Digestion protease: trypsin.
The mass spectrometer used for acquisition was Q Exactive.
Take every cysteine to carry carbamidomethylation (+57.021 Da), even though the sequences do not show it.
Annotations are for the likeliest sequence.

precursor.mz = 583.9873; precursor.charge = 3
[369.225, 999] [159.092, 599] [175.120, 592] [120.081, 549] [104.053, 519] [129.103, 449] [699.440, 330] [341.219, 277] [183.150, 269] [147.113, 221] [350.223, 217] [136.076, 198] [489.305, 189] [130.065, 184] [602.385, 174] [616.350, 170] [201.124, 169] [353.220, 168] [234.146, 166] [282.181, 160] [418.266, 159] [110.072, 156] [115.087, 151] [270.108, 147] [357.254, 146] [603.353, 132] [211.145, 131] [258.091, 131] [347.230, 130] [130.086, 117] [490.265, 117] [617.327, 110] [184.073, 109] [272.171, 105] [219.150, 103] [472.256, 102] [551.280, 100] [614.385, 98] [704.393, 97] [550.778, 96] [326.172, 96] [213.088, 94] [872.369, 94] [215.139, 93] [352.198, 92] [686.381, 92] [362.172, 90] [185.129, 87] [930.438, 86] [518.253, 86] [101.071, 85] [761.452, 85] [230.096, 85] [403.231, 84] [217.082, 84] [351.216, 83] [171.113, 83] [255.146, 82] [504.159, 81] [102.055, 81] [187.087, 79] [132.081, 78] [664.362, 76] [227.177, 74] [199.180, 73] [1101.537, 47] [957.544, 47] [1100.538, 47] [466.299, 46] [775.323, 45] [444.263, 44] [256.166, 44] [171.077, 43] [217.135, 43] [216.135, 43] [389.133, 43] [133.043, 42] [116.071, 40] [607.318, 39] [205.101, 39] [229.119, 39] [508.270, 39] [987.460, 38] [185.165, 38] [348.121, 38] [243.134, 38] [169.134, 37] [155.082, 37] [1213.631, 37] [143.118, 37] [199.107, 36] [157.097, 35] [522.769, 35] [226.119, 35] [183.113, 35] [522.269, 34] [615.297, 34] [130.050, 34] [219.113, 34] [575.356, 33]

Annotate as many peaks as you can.
147.11 y1 +K
234.15 y2 +S
347.23 y3 +L
418.27 y4 +A
489.31 y5 +A
602.39 y6 +L
699.44 y7 +P
350.22 y7²⁺
490.27 b4
603.35 b5 +I
704.39 b6 +T
129.10 y1-H2O
130.09 y1-NH3
216.14 y2-H2O
201.12 y4-NH3²⁺
341.22 y7-H2O²⁺
472.26 b4-H2O
686.38 b6-H2O
575.36 a5
256.17 internal LAA
282.18 internal PLA
348.12 internal TMD
353.22 internal PLAA
362.17 internal FVD
466.30 internal PLAAL
104.05 M immonium
120.08 F immonium

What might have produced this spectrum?
1. KFVDITMDTPLAALSK: very strong, 99%

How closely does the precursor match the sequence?
A theoretical m/z of 583.9867 puts the error at +1.0 ppm.

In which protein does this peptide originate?
Cystathionine beta-synthase (NCU08216, Q7S3M7), residues 474 to 489.